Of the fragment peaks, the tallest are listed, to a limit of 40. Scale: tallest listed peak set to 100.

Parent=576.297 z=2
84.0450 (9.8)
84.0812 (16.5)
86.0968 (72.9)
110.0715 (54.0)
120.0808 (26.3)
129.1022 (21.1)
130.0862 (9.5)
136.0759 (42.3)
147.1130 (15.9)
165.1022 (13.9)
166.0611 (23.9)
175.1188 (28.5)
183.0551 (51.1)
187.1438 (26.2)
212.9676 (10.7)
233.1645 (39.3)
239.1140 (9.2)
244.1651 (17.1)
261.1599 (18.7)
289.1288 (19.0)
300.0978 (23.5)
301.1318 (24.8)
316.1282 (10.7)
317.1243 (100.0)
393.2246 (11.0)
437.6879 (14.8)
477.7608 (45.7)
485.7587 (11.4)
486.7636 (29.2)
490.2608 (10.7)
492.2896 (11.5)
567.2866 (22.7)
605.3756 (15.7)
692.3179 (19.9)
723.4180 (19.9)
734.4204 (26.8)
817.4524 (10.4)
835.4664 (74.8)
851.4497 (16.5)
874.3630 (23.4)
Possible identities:
1. YH[Oxidation]TEIVFAR (prob. 55%)
Peak annotations: 317.1243 [b2]; 835.4664 [y7]; 86.0968 [Imm-L/I]; 110.0715 [Imm-H]; 136.0759 [Imm-Y]; 175.1188 [y1]; 734.4204 [y6]; 120.0808 [Imm-F]; 567.2866 [parent-H2O++]; 289.1288 [a2]; 605.3756 [y5]; 492.2896 [y4]; 485.7587 [y8-H2O++]; 393.2246 [y3]; 817.4524 [y7-H2O]; 84.0450 [Imm-E-H2O]

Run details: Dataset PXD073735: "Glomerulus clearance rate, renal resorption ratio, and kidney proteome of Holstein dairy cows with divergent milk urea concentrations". Sampled organism(s): Bos taurus. Experimental condition: strain: German Holstein; material: kidney cortex and medulla; medium: total mixed ration, 15% crude protein. Cleaved with trypsin. Mass spectrometer: Q Exactive HF.